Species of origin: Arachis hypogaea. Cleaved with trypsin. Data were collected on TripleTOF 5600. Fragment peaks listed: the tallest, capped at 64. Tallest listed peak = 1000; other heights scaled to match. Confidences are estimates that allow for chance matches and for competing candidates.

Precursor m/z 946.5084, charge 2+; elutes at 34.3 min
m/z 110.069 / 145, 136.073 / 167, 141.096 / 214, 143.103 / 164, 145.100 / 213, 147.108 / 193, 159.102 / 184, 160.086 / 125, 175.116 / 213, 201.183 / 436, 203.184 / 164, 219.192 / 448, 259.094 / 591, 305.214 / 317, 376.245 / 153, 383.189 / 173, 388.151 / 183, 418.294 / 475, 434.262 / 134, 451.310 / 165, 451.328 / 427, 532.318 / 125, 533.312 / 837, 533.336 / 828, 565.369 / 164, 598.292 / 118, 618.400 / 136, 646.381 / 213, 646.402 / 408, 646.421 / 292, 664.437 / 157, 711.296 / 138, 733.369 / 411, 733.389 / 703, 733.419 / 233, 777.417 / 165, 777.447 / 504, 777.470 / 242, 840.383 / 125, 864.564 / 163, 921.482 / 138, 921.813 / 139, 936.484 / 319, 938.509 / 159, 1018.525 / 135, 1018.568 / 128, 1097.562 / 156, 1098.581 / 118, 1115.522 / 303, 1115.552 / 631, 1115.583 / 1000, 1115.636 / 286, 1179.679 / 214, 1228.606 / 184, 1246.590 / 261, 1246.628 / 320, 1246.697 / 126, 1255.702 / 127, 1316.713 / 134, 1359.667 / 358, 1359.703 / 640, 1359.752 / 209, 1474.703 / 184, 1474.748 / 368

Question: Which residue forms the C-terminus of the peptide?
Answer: Arginine, i.e. R.

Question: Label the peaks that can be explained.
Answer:
m/z 175.116: y1
m/z 733.389: y6
m/z 1018.525: y9
m/z 1115.583: y10
m/z 1246.628: y11
m/z 1359.703: y12
m/z 1474.703: y13
m/z 418.294: b1
m/z 646.402: b3
m/z 777.447: b4
m/z 1097.562: y10-H2O
m/z 1228.606: y11-H2O
m/z 305.214: tag ion

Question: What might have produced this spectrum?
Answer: (+304.21)-LDIMPGIDTNETIR 99%

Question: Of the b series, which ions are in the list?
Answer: b1, b3 and b4.

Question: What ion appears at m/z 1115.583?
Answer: Peak m/z 1115.583 -> y10: the last 10 residues (PGIDTNETIR), charge 1+.

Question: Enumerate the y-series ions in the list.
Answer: y1, y6, y9, y10, y11, y12 and y13.

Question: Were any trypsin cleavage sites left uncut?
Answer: No missed cleavages.